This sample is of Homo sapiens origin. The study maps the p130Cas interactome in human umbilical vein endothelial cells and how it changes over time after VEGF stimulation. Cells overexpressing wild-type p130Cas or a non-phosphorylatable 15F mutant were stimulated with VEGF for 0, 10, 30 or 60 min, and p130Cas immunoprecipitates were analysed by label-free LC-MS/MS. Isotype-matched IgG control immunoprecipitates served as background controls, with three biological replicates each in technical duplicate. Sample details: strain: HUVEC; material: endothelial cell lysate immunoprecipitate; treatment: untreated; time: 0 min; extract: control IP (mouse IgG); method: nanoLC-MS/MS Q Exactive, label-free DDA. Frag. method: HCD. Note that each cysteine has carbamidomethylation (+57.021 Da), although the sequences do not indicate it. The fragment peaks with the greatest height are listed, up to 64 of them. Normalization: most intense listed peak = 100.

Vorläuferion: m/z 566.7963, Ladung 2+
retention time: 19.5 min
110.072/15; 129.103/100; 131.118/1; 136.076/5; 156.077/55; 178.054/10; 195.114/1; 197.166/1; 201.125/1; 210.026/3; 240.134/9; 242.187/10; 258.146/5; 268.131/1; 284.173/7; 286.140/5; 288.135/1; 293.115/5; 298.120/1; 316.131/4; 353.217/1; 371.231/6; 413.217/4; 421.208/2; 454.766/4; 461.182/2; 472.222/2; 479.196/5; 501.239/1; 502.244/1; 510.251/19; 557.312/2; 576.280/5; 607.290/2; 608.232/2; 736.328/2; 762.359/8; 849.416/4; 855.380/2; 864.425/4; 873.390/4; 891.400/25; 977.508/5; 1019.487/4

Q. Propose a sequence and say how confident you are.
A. IKEWYEKH
Est. probability: 0.99
Other candidates: none

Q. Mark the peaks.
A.
110.072 H immonium
136.076 Y immonium
156.077 y1
240.134 int(KE-H2O)
242.187 b2
258.146 int(KE)
284.173 y2
288.135 int(EW-CO)
293.115 int(YE)
298.120 int(EW-H2O)
316.131 int(EW)
353.217 b3-H2O
371.231 b3
413.217 y3
421.208 int(YEK)
461.182 int(EWY-H2O)
479.196 int(EWY)
510.251 y7^2+
557.312 b4
576.280 y4
607.290 int(KEWY)
608.232 int(EWYE)
762.359 y5
849.416 b6
873.390 y6-H2O
891.400 y6
977.508 b7
1019.487 y7

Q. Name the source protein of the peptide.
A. Keratin, type I cytoskeletal 10 (KRT10, P13645), residues 178 to 185.

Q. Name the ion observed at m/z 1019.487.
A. m/z 1019.487 is assigned as y7, that is, the last 7 residues (KEWYEKH), charge 1+.

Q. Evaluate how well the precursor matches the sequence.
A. The calculated m/z comes out at 566.7929, for an error of +6.0 ppm.